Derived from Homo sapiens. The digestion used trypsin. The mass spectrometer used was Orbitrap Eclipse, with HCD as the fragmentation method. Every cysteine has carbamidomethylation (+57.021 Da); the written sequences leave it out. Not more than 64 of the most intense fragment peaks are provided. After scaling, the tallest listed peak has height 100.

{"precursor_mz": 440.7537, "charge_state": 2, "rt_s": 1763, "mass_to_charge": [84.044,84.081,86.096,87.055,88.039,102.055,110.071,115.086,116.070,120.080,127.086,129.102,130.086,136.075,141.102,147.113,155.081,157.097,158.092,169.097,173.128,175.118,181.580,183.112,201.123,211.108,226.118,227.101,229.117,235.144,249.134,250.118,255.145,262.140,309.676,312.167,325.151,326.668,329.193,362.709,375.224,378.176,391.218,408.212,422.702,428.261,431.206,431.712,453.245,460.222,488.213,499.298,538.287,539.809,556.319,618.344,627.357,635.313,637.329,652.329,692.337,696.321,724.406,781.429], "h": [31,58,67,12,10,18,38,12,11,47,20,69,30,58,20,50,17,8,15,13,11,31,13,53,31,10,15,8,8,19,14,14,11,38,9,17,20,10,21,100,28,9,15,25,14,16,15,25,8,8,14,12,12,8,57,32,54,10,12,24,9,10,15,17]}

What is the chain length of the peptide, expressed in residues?
Length: 10 residues.

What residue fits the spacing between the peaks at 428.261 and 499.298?
The gap amounts to 71.037; the matching residue is alanine (A) at residue mass 71.037.

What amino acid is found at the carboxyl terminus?
Arginine, i.e. R.

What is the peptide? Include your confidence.
VGPAGAVGPR (0.99)

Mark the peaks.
{"175.118": "y1 +R", "329.193": "y3 +GP", "428.261": "y4 +V", "499.298": "y5 +A", "556.319": "y6 +G", "627.357": "y7 +A", "724.406": "y8 +P", "362.709": "y8(2+)", "781.429": "y9 +G", "391.218": "y9(2+)", "157.097": "b2 +VG", "453.245": "b6", "158.092": "y1-NH3", "255.145": "y2-NH3", "312.167": "y3-NH3", "129.102": "a2", "226.118": "int. GPA"}

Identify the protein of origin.
Collagen alpha-2(I) chain (COL1A2, P08123), residues 987 to 996.

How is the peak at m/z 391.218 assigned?
m/z 391.218 represents y9(2+), namely the last 9 residues (GPAGAVGPR), charge 2+.